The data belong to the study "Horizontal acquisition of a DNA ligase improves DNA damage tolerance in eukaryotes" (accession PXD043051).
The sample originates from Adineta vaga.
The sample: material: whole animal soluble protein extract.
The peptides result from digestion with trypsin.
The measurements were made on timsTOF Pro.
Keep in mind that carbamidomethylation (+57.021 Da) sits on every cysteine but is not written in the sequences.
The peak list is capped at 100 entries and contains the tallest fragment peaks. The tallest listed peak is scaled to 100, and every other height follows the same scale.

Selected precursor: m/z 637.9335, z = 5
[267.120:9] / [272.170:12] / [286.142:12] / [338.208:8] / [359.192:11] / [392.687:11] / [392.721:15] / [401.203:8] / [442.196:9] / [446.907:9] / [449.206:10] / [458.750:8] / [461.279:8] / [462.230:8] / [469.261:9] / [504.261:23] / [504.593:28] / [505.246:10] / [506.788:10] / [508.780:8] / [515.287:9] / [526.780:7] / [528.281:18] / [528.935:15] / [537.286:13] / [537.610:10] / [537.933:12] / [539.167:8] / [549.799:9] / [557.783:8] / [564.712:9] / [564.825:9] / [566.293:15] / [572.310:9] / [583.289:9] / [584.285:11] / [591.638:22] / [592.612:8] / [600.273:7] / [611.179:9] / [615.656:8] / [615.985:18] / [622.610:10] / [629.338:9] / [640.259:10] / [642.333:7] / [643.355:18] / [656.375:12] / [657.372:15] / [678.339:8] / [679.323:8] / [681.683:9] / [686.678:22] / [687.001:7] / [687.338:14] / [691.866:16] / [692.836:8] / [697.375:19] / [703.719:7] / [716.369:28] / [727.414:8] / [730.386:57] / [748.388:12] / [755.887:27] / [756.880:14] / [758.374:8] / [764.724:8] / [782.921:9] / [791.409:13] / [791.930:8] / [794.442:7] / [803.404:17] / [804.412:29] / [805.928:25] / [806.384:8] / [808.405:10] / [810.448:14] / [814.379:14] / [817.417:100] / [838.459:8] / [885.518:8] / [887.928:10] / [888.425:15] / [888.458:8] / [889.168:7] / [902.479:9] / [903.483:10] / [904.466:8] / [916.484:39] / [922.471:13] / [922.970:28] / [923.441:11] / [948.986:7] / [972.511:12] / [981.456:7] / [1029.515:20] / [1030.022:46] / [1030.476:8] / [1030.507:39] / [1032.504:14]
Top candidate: REIEKQEFALHEVYAVDVLVSSGEGKPR, probability 90%
Modifications: none; Chemical formula: C141H225N39O45; Calculated mass: 3184.6517 Da; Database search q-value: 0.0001; Stretches of unproven order: R1-E4, E7-A9, L10-E12, V16-D17, G23-K26, P27-R28
Peaks accounted for: {"y2": 272.170, "y6": 643.355, "y7": 730.386, "y8": 817.417, "y9": 916.484, "y9++": 458.750, "y10++": 515.287, "y11++": 564.825, "y16++": 838.459, "b4": 528.281, "b5": 656.375, "b6++": 392.721, "b9++": 566.293, "b12++": 755.887, "b12+++": 504.261, "b13+++": 537.286, "b14+++": 591.638, "b15++": 922.471, "b17++": 1029.515, "b17+++": 686.678, "b9-NH3++": 557.783, "int AVD": 286.142, "int YAVD": 449.206, "b12+++ 13C": 504.593, "b15++ 13C": 922.970, "b17++ 13C": 1030.022}